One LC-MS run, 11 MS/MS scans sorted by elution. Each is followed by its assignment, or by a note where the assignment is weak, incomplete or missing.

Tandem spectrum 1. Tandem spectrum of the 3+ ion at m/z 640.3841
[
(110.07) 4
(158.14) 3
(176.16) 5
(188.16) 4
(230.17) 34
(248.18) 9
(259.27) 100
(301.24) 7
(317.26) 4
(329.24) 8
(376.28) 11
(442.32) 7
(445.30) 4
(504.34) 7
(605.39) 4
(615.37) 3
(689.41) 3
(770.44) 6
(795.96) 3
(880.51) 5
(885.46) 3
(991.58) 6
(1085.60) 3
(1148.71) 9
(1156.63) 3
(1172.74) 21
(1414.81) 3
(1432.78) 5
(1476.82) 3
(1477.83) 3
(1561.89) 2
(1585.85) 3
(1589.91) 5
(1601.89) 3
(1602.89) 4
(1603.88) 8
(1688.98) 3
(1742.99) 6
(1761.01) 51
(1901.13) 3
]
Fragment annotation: 376.28 is y1 +K(tmt), 504.34 is y2 +Q, 770.44 is y4 +EH, 885.46 is y5 +D, 1476.82 is y8 +YAK(tmt), 1589.91 is y9 +L, 329.24 is b1 +(tmt)-V, 442.32 is b2 +L, 605.39 is b3 +Y, 1148.71 is b6 +AK(tmt)D, 1414.81 is b8 +EH, 301.24 is a1, 110.07 is imm(H), 230.17 is cleaved tag, 1477.83 is y8 isotope
Possible identities:
#1 (tmt)-VLYAK(tmt)DEHQK(tmt) picked at isotope +1 (prob. 0.98)
Protein: D-alanyl-D-alanine carboxypeptidase DacB (dacB, P35150)

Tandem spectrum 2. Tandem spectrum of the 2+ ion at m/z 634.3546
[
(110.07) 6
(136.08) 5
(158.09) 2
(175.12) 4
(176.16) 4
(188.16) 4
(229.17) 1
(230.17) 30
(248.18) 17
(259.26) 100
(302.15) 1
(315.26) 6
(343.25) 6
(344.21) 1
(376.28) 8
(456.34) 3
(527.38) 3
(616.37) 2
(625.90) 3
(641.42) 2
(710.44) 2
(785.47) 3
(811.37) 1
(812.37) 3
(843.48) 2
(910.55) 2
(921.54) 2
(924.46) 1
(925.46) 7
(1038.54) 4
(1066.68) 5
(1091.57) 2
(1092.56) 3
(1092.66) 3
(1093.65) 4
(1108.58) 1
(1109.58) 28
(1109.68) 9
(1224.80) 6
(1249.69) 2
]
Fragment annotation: 175.12 is y1 +R, 811.37 is y8, 924.46 is y9 +L, 343.25 is b1 +(tmt)-L, 456.34 is b2 +L, 527.38 is b3 +A, 641.42 is b4 +N, 785.47 is b6 +SG, 158.09 is y1-NH3, 302.15 is y3-NH3, 710.44 is b5-H2O, 315.26 is a1, 136.08 is imm(Y), 230.17 is cleaved tag, 812.37 is y8 isotope, 925.46 is y9 isotope
Possible identities:
#1 (tmt)-LLANSGYGSR picked at isotope +1 (prob. 0.90)
Protein: Uncharacterized RNA pseudouridine synthase YtzG (ytzG, O32068)

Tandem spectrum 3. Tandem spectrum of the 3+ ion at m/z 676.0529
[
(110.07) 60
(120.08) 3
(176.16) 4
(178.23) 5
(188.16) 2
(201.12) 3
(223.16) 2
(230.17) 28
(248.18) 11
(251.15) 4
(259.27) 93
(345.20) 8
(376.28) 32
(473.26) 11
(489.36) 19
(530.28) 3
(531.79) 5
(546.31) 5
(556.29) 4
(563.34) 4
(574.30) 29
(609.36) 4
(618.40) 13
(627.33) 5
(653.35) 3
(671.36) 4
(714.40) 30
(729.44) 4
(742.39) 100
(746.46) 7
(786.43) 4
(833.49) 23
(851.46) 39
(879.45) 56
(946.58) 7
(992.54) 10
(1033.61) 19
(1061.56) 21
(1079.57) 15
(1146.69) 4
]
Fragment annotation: 376.28 is y1 +K(tmt), 489.36 is y2 +L, 618.40 is y3 +E, 746.46 is y4 +Q, 833.49 is y5 +S, 946.58 is y6 +L, 1033.61 is y7 +S, 1146.69 is y8 +L, 345.20 is b1 +(tmt)-D, 473.26 is b2 +Q, 574.30 is b3 +T, 671.36 is b4 +P, 742.39 is b5 +A, 879.45 is b6 +H, 992.54 is b7 +L, 1079.57 is b8 +S, 729.44 is y4-NH3, 556.29 is b3-H2O, 653.35 is b4-H2O, 1061.56 is b8-H2O, 546.31 is a3, 714.40 is a5, 851.46 is a6, 201.12 is int(LS), 223.16 is int(HL-CO), 251.15 is int(HL), 110.07 is imm(H), 230.17 is cleaved tag
Possible identities:
#1 (tmt)-DQTPAHLSLSQELK(tmt) picked at isotope +1 (prob. 0.99)
Protein: Iron-sulfur cluster assembly protein SufD (sufD, O32165)

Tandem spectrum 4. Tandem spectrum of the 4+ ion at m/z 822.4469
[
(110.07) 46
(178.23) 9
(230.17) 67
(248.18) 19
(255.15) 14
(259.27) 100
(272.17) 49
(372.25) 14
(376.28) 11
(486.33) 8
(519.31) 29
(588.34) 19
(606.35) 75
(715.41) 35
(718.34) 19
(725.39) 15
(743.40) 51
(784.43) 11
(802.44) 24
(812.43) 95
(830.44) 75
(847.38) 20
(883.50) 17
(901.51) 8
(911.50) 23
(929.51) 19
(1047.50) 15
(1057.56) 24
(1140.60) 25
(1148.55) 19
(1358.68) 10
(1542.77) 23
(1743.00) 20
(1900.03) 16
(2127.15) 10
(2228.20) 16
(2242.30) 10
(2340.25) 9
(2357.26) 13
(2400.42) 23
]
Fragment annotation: 272.17 is y2 +PR, 718.34 is y6, 847.38 is y7 +E, 1047.50 is y9 +SI, 1148.55 is y10 +T, 1358.68 is y12 +PI, 1542.77 is y14 +PS, 1900.03 is y15 +K(tmt), 2127.15 is y17 +VQ, 2228.20 is y18 +T, 372.25 is b2 +(tmt)-AA, 519.31 is b3 +F, 606.35 is b4 +S, 743.40 is b5 +H, 830.44 is b6 +S, 929.51 is b7 +V, 1057.56 is b8 +Q, 1743.00 is b12, 255.15 is y2-NH3, 588.34 is b4-H2O, 725.39 is b5-H2O, 812.43 is b6-H2O, 911.50 is b7-H2O, 1140.60 is b9-H2O, 715.41 is a5, 802.44 is a6, 901.51 is a7, 486.33 is int(QK(tmt)), 110.07 is imm(H), 230.17 is cleaved tag
Possible identities:
#1 (tmt)-AAFSHSVQTVQK(tmt)PSPITSIETSEEPR picked at isotope +2 (prob. 0.99)
Protein: DNA repair protein RadA (radA, P37572)

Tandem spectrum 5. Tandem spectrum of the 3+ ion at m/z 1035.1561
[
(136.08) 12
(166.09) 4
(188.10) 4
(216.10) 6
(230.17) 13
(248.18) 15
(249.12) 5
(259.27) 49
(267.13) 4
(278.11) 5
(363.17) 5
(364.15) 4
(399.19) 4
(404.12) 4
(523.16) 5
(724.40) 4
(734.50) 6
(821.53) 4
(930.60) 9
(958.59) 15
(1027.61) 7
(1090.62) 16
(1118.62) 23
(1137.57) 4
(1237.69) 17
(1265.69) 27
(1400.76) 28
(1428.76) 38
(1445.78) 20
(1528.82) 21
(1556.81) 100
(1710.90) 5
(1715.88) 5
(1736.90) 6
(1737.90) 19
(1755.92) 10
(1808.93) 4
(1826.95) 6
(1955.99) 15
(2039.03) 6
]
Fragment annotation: 166.09 is y1 +F, 267.13 is y2 +T, 734.50 is b2 +(tmt)-FK(tmt), 821.53 is b3 +S, 958.59 is b4 +H, 1118.62 is b5 +C(cam), 1265.69 is b6 +F, 1428.76 is b7 +Y, 1556.81 is b8 +Q, 249.12 is y2-H2O, 363.17 is y3-H2O, 364.15 is y3-NH3, 1736.90 is b10-H2O, 1808.93 is b11-NH3, 2039.03 is b13-NH3, 930.60 is a4, 1090.62 is a5, 1237.69 is a6, 1400.76 is a7, 1528.82 is a8, 188.10 is int(NT-CO), 216.10 is int(NT), 278.11 is int(YN), 399.19 is int(PTAE), 404.12 is int(C(cam)EN), 136.08 is imm(Y), 230.17 is cleaved tag, 1737.90 is b10-H2O isotope
Possible identities:
#1 (tmt)-FK(tmt)SHC(cam)FYQPTAETC(cam)ENVYNTF picked at isotope +2 (prob. 0.70)
#2 (tmt)-FK(tmt)SHC(cam)FYQPTAETC(cam)EN(deam)VYNTF picked at isotope +1 (prob. 0.15)
Protein: Cell wall hydrolase CwlJ (cwlJ, P42249)

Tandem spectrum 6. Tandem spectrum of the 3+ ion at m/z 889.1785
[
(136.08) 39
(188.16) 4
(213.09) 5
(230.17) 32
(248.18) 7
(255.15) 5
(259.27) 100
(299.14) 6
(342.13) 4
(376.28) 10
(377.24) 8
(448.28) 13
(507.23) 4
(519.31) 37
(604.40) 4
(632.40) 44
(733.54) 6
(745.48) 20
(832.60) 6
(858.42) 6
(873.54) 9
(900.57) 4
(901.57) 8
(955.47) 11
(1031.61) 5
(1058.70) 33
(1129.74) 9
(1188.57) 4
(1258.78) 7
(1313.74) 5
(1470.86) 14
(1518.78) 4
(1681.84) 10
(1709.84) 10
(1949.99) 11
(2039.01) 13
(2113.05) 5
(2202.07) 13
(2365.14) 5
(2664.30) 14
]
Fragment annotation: 376.28 is y1 +K(tmt), 733.54 is y2 +K(tmt), 832.60 is y3 +V, 1058.70 is y5 +PE, 1129.74 is y6 +A, 1258.78 is y7 +E, 1470.86 is y9 +PD, 377.24 is b1 +(tmt)-F, 448.28 is b2 +A, 519.31 is b3 +A, 632.40 is b4 +I, 745.48 is b5 +I, 873.54 is b6 +Q, 1031.61 is b8 +TG, 1518.78 is b12-NH3, 604.40 is a4, 213.09 is int(PD), 342.13 is int(PDE), 136.08 is imm(Y), 230.17 is cleaved tag
Possible identities:
#1 (tmt)-FAAIIQTGYPDEAPEVK(tmt)K(tmt) picked at isotope +1 (prob. 0.99)
Protein: Putative NAD(P)H nitroreductase YfhC (yfhC, O31571)

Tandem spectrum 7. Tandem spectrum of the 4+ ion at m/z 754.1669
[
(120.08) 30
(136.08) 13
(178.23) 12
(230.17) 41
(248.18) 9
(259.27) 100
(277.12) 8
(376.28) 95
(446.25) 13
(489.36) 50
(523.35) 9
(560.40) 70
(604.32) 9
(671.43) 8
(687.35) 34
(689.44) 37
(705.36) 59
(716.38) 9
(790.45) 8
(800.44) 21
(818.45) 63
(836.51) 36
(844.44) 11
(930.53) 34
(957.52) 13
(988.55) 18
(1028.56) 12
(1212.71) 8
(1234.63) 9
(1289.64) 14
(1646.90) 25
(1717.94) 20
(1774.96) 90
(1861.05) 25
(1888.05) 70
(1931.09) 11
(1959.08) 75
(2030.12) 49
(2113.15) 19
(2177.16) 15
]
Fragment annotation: 376.28 is y1 +K(tmt), 489.36 is y2 +I, 560.40 is y3 +A, 689.44 is y4 +E, 836.51 is y5 +F, 446.25 is b2 +(tmt)-TD, 604.32 is b4 +GT, 705.36 is b5 +T, 818.45 is b6 +I, 988.55 is b8 +LG, 1289.64 is b11 +ADD, 1646.90 is b12 +K(tmt), 1717.94 is b13 +A, 1774.96 is b14 +G, 1888.05 is b15 +L, 1959.08 is b16 +A, 2030.12 is b17 +A, 2177.16 is b18 +M(ox), 671.43 is y4-H2O, 687.35 is b5-H2O, 800.44 is b6-H2O, 2113.15 is b18-CH4SO, 790.45 is a6, 1931.09 is a16, 277.12 is int(FE), 120.08 is imm(F), 230.17 is cleaved tag
Possible identities:
#1 (tmt)-TDGTTILGADDK(tmt)AGLAAM(ox)FEAIK(tmt) picked at isotope +1 (prob. 0.99)
Protein: Uncharacterized protein YqjE (yqjE, P54542)

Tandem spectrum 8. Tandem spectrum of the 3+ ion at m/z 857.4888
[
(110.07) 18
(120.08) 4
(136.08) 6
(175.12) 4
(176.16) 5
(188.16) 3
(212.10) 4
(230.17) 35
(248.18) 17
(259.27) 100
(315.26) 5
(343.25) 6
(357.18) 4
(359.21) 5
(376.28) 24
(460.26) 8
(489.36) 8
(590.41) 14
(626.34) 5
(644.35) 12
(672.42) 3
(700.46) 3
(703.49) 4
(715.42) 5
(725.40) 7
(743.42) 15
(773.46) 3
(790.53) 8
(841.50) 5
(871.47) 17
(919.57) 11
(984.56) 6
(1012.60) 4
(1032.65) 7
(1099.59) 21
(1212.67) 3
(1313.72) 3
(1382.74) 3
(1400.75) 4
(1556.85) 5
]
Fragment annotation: 376.28 is y1 +K(tmt), 489.36 is y2 +I, 590.41 is y3 +T, 703.49 is y4 +I, 790.53 is y5 +S, 919.57 is y6 +E, 1032.65 is y7 +L, 359.21 is b1 +(tmt)-E, 460.26 is b2 +T, 644.35 is b4 +PS, 743.42 is b5 +V, 871.47 is b6 +Q, 984.56 is b7 +L, 1099.59 is b8 +D, 1212.67 is b9 +I, 1313.72 is b10 +T, 1400.75 is b11 +S, 626.34 is b4-H2O, 725.40 is b5-H2O, 1382.74 is b11-H2O, 715.42 is a5, 357.18 is int(QLD), 110.07 is imm(H), 230.17 is cleaved tag
Possible identities:
#1 (tmt)-ETPSVQLDITSHLESITIK(tmt) picked at isotope +1 (prob. 0.99)
Protein: Asparagine synthetase [glutamine-hydrolyzing] 2 (asnH, P42113)

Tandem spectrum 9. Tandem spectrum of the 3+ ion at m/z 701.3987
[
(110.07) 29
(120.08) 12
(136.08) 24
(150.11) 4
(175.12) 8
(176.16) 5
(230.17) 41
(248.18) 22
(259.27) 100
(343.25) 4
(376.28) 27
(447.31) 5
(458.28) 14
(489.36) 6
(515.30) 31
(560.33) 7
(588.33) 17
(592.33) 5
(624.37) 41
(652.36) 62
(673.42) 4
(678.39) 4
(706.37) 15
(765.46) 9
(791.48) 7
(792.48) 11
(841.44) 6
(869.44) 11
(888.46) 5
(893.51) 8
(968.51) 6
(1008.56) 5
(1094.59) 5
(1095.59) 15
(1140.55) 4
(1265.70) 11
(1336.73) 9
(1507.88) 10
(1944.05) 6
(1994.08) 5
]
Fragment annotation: 175.12 is y1 +R, 678.39 is y5, 791.48 is y6 +L, 1094.59 is y9 +STD, 343.25 is b1 +(tmt)-I, 458.28 is b2 +D, 515.30 is b3 +G, 652.36 is b4 +H, 893.51 is b7 +LAG, 624.37 is a4, 110.07 is imm(H), 136.08 is imm(Y), 230.17 is cleaved tag, 792.48 is y6 isotope, 1095.59 is y9 isotope
Possible identities:
#1 (tmt)-IDGHLAGLSTDLINIYR picked at isotope +2 (prob. 0.99)
Protein: Adenine deaminase (adeC, P39761)

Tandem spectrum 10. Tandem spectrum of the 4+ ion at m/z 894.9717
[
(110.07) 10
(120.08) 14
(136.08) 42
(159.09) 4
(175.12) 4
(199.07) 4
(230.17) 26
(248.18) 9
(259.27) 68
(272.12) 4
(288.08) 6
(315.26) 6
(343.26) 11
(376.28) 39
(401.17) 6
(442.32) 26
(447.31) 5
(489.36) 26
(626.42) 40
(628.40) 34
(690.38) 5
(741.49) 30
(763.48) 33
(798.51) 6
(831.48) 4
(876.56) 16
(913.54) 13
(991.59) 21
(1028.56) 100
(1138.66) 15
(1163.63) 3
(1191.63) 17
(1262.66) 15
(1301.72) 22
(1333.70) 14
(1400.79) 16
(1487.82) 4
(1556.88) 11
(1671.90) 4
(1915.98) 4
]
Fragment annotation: 376.28 is y1 +K(tmt), 489.36 is y2 +I, 626.42 is y3 +H, 763.48 is y4 +H, 876.56 is y5 +I, 991.59 is y6 +N(deam), 1138.66 is y7 +F, 1301.72 is y8 +Y, 1400.79 is y9 +V, 1556.88 is y11 +GV, 1671.90 is y12 +D, 343.26 is b1 +(tmt)-L, 442.32 is b2 +V, 628.40 is b3 +W, 741.49 is b4 +L, 798.51 is b5 +G, 913.54 is b6 +D, 1028.56 is b7 +D, 1191.63 is b8 +Y, 1262.66 is b9 +A, 1333.70 is b10 +A, 315.26 is a1, 1163.63 is a8, 272.12 is int(DGV), 288.08 is int(GDD), 401.17 is int(LGDD), 110.07 is imm(H), 120.08 is imm(F), 136.08 is imm(Y), 159.09 is imm(W), 230.17 is cleaved tag
Possible identities:
#1 (tmt)-LVWLGDDYAALNTNEDGVVYFN(deam)IHHIK(tmt) picked at isotope +1 (prob. 0.80)
#2 (tmt)-LVWLGDDYAALNTN(deam)EDGVVYFN(deam)IHHIK(tmt) (prob. 0.10)
Protein: Spore coat protein B (cotB, P07789)

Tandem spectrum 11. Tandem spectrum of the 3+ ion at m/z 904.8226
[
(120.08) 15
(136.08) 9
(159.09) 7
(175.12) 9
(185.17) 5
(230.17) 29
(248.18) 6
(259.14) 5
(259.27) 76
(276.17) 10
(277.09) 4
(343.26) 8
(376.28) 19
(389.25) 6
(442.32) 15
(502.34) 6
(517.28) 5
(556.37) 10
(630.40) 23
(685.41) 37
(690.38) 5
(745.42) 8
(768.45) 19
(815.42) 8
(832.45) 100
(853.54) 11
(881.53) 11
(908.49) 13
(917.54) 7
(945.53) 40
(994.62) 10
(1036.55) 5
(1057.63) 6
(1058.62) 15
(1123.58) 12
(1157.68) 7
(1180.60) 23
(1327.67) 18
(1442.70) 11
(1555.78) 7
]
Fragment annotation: 175.12 is y1 +R, 276.17 is y2 +T, 389.25 is y3 +I, 502.34 is y4 +L, 630.40 is y5 +Q, 745.42 is y6 +N(deam), 908.49 is y7 +Y, 1036.55 is y8 +Q, 1123.58 is y9 +S, 1180.60 is y10 +G, 1327.67 is y11 +F, 1442.70 is y12 +D, 1555.78 is y13 +L, 343.26 is b1 +(tmt)-L, 442.32 is b2 +V, 556.37 is b3 +N, 685.41 is b4 +E, 832.45 is b5 +M(ox), 945.53 is b6 +I, 1058.62 is b7 +L, 1157.68 is b8 +V, 259.14 is y2-NH3, 768.45 is b5-CH4SO, 815.42 is b5-NH3, 881.53 is b6-CH4SO, 994.62 is b7-CH4SO, 917.54 is a6, 277.09 is int(EM(ox)), 120.08 is imm(F), 136.08 is imm(Y), 230.17 is cleaved tag
Possible identities:
#1 (tmt)-LVNEM(ox)ILVLDFGSQYN(deam)QLITR (prob. 0.98)
Mass error: +1.9 ppm
Protein: GMP synthase [glutamine-hydrolyzing] (guaA, P29727)

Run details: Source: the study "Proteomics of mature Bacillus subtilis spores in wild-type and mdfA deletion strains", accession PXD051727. The sample derives from Bacillus subtilis PY79. Experimental condition: strain: PY79; material: mature spores; extract: high pH reversed-phase peptide fraction; fraction: 5. Digestion: trypsin. These spectra were measured on Orbitrap Fusion.